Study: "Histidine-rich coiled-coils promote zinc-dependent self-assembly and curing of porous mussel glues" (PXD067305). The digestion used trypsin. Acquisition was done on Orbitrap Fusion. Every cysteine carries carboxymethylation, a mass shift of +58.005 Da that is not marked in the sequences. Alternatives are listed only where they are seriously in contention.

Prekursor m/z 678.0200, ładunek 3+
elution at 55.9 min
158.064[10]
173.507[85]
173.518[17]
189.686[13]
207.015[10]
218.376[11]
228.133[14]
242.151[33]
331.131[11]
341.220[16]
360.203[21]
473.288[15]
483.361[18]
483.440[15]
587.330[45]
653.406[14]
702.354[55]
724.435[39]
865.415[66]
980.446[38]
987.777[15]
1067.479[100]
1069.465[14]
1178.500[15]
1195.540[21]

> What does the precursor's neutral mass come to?
The neutral mass is 2031.038 Da, from (m/z − 1.00728) × 3.

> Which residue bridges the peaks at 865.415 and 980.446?
They sit 115.031 apart, and that matches aspartate (D) (residue mass 115.027).

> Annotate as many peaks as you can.
1067.479: y9+, 865.415: y7+, 702.354: y6+, 587.330: y5+, 724.435: b7+, 980.446: y8+, 242.151: b2+, 1195.540: y10+, 360.203: y3+, 341.220: b3+, 1178.500: y10-NH3+, 473.288: y4+, 653.406: b6+

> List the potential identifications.
#1 LQVQLAAIQSDYDNLNAR - 99%

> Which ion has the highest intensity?
Ion y9+ is the peak at m/z 1067.479: the last 9 residues (SDYDNLNAR), charge 1+.

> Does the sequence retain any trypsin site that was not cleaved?
No.

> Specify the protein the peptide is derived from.
Paramyosin (MEDL_24660, A0A8S3RM96), residues 255 to 272.

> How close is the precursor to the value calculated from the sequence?
The theoretical value, m/z 678.0201, yields a relative error of -0.2 ppm.